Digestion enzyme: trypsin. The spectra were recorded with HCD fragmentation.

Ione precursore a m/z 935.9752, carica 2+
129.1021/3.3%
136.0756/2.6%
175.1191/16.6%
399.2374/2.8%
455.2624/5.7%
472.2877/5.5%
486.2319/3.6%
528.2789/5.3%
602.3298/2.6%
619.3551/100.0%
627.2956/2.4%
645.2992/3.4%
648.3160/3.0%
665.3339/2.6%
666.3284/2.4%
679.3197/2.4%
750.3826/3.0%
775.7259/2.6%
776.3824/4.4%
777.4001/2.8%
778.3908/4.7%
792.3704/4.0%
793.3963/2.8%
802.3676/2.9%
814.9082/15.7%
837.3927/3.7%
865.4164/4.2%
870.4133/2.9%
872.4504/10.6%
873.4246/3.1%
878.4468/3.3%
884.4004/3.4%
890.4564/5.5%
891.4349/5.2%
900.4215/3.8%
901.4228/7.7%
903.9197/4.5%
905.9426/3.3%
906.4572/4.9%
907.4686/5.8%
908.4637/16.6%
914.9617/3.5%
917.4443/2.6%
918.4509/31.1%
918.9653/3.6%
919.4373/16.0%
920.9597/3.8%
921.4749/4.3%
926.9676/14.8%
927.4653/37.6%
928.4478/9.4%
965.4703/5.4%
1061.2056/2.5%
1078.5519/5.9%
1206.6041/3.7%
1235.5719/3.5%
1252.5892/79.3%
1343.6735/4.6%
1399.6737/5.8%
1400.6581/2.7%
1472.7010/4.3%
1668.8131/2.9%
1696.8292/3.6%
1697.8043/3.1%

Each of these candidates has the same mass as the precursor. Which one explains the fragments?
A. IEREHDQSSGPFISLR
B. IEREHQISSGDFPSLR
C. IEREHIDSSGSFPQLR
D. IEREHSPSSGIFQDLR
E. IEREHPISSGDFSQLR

B

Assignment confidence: very high, 99%
Labelled peaks: 175.1191 -> y1+ | 472.2877 -> y4+ | 619.3551 -> y5+ | 878.4468 -> y8+ | 965.4703 -> y9+ | 1078.5519 -> y10+ | 1206.6041 -> y11+ | 1343.6735 -> y12+ | 1472.7010 -> y13+ | 814.9082 -> y14++ | 399.2374 -> b3+ | 528.2789 -> b4+ | 665.3339 -> b5+ | 793.3963 -> b6+ | 1252.5892 -> b11+ | 1399.6737 -> b12+ | 792.3704 -> b14++ | 1696.8292 -> b15+ | 455.2624 -> y4-NH3+ | 602.3298 -> y5-NH3+ | 870.4133 -> y15-H2O++ | 648.3160 -> b5-NH3+ | 1235.5719 -> b11-NH3+ | 926.9676 -> parent-H2O++ | 927.4653 -> parent-NH3++